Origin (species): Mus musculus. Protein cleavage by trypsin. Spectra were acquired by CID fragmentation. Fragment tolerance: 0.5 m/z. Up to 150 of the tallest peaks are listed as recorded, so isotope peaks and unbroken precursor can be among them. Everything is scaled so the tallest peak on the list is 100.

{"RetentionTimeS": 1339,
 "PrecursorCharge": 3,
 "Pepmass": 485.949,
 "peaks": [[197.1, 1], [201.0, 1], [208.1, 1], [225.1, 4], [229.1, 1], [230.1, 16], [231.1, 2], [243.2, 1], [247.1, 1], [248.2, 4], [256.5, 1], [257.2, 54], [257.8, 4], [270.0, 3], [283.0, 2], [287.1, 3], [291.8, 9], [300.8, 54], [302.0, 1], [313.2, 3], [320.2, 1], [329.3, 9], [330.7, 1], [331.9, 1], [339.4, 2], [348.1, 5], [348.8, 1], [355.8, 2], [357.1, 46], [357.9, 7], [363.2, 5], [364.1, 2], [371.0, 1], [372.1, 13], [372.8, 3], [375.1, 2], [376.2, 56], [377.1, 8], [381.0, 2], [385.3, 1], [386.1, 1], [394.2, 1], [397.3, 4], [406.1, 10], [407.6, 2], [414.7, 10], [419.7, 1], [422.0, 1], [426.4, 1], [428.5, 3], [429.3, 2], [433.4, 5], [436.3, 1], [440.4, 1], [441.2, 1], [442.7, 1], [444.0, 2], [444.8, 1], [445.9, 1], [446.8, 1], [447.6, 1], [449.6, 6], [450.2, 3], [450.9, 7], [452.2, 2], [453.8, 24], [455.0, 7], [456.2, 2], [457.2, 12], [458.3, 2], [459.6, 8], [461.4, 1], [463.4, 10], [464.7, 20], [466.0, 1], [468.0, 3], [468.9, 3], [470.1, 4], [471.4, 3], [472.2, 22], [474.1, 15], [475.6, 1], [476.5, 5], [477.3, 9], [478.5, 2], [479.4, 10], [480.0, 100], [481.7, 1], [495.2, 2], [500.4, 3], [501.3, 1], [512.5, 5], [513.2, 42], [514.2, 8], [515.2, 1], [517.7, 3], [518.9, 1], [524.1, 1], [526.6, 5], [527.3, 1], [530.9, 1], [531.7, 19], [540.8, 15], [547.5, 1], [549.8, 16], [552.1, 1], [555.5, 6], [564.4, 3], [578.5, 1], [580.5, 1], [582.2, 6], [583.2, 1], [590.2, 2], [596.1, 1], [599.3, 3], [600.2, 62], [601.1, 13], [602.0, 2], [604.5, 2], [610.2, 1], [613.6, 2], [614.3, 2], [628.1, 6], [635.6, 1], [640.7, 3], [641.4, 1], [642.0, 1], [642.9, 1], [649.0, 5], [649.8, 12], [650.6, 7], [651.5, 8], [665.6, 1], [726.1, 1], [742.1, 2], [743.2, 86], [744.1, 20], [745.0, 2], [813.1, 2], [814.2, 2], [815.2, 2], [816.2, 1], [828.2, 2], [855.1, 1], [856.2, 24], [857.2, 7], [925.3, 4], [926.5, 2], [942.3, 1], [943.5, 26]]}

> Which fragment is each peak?
376.2 is y1, 513.2 is y2, 257.2 is y2²⁺, 600.2 is y3, 300.8 is y3²⁺, 357.1 is y4²⁺, 414.7 is y5²⁺, 500.4 is y7²⁺, 564.4 is y8²⁺, 329.3 is b1, 457.2 is b2, 628.1 is b4, 743.2 is b5, 372.1 is b5²⁺, 856.2 is b6, 943.5 is b7, 540.8 is b8²⁺, 531.7 is b8-H2O²⁺, 472.2 is b7²⁺ or y6²⁺, 480.0 is p-H2O³⁺, 377.1 is y1 isotope, 458.3 is b2 isotope, 601.1 is y3 isotope, 744.1 is b5 isotope, 857.2 is b6 isotope

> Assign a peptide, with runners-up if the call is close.
* (+229.16)-VQGNDISHK(+229.16) [very high, 99%]

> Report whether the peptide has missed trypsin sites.
Missed sites: 0.